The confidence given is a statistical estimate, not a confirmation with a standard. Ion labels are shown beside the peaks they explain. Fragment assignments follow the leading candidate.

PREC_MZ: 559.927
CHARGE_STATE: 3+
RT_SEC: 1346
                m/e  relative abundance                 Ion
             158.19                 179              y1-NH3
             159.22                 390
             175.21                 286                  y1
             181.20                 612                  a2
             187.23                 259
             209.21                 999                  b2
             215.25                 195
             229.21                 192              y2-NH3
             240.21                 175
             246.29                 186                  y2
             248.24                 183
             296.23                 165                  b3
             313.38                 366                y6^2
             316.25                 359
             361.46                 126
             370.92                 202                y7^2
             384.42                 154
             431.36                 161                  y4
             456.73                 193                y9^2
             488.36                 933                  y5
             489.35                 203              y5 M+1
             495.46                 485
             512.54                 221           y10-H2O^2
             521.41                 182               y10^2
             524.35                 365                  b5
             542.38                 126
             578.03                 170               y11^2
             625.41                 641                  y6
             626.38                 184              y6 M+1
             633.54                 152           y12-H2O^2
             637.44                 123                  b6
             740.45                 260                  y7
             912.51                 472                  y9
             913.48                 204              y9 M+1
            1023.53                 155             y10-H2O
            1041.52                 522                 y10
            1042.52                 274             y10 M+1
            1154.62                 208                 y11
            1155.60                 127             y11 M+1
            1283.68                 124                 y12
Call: HASVEIEGDDHGANAR
Chance of being right: 0.99
Modifications: none
Formula: C67H104N24O27
Monoisotopic mass: 1676.7503 Da
Bonds covered: 12 of 15

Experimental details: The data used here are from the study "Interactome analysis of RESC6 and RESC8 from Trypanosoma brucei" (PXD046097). The material is from Trypanosoma brucei. The sample: strain: procyclic form 29-13; material: mitochondrial extract; extract: streptavidin pulldown of biotinylated proteins; genotype: RESC6-TurboID, RESC14 RNAi. Proteins were proteolysed with trypsin. How were the spectra acquired? On Orbitrap Fusion Lumos, using HCD. Expect fragment mass errors of up to 0.5 m/z.